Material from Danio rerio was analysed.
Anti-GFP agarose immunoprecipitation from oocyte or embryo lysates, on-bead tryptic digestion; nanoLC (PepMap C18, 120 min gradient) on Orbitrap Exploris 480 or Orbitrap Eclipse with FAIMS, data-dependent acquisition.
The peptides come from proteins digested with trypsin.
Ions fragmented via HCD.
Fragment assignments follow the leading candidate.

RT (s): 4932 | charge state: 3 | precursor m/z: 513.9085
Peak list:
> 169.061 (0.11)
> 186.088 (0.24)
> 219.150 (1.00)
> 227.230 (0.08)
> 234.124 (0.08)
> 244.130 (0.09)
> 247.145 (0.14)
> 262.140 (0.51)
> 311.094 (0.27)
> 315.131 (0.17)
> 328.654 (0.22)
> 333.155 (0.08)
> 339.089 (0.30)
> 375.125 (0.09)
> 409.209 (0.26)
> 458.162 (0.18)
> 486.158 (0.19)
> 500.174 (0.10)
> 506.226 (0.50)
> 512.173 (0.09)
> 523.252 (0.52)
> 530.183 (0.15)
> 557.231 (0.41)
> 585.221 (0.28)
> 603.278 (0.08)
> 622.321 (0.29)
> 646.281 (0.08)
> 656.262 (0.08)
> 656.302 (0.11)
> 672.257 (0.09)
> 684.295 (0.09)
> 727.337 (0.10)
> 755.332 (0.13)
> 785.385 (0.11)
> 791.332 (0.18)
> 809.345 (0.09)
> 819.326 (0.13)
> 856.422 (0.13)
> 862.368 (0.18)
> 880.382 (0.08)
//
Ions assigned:
  262.140 y2+
  409.209 y3+
  523.252 y4+
  622.321 y5+
  785.385 y6+
  856.422 y7+
  247.145 b2+
  585.221 b5+
  684.295 b6+
  755.332 b7+
  244.130 y2-H2O+
  506.226 y4-NH3+
  219.150 a2+
  557.231 a5+
  656.302 a6+
  727.337 a7+
  186.088 GQ internal
  333.155 FGQ internal
  339.089 GQE[+23.9581] internal
  486.158 FGQE[+23.9581] internal
Ranked matches: {"VFGQEVAYVNFDK with an aluminium ion in place of three protons (+23.958 Da); the site is not settled": "90%"}
Observed mass: 1538.704 Da